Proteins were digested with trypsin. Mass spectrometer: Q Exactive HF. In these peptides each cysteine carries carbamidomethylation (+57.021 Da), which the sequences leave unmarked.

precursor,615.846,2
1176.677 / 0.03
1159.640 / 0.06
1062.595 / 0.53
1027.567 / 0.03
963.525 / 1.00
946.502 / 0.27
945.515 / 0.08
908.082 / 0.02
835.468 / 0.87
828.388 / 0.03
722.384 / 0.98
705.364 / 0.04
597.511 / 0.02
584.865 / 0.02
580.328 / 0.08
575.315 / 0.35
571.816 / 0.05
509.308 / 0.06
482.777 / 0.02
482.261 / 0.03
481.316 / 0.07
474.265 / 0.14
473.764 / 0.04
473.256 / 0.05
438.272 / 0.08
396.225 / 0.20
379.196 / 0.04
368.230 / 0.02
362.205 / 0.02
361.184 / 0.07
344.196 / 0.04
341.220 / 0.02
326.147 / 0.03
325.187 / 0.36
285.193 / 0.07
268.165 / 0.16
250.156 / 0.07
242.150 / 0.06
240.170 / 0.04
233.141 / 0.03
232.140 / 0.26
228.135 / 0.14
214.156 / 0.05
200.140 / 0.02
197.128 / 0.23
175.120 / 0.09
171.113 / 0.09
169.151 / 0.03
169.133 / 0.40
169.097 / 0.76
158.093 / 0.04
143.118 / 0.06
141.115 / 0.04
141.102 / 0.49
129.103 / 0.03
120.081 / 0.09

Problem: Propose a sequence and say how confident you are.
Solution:
- APVQLFTLEGR (confidence 99%)

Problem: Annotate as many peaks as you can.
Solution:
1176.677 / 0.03 unknown
1159.640 / 0.06 y10
1062.595 / 0.53 y9
1027.567 / 0.03 unknown
963.525 / 1.00 y8
946.502 / 0.27 y8-NH3
945.515 / 0.08 y8-H2O
908.082 / 0.02 unknown
835.468 / 0.87 y7
828.388 / 0.03 unknown
722.384 / 0.98 y6
705.364 / 0.04 unknown
597.511 / 0.02 unknown
584.865 / 0.02 unknown
580.328 / 0.08 y10^2
575.315 / 0.35 y5
571.816 / 0.05 y10-NH3^2
509.308 / 0.06 b5
482.777 / 0.02 unknown
482.261 / 0.03 unknown
481.316 / 0.07 a5
474.265 / 0.14 y4
473.764 / 0.04 unknown
473.256 / 0.05 unknown
438.272 / 0.08 internal PVQL
396.225 / 0.20 b4
379.196 / 0.04 b4-NH3
368.230 / 0.02 a4
362.205 / 0.02 internal LFT
361.184 / 0.07 y3
344.196 / 0.04 internal LFT-H2O
341.220 / 0.02 internal VQL
326.147 / 0.03 unknown
325.187 / 0.36 internal PVQ
285.193 / 0.07 unknown
268.165 / 0.16 b3
250.156 / 0.07 b3-H2O
242.150 / 0.06 internal QL
240.170 / 0.04 a3
233.141 / 0.03 unknown
232.140 / 0.26 y2
228.135 / 0.14 internal VQ
214.156 / 0.05 internal QL-CO
200.140 / 0.02 internal VQ-CO
197.128 / 0.23 internal PV
175.120 / 0.09 y1
171.113 / 0.09 unknown
169.151 / 0.03 unknown
169.133 / 0.40 internal PV-CO
169.097 / 0.76 b2
158.093 / 0.04 y1-NH3
143.118 / 0.06 unknown
141.115 / 0.04 unknown
141.102 / 0.49 a2
129.103 / 0.03 unknown
120.081 / 0.09 immonium F

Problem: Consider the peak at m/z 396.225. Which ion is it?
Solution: m/z 396.225 corresponds to b4, i.e. the first 4 residues (APVQ), charge 1+.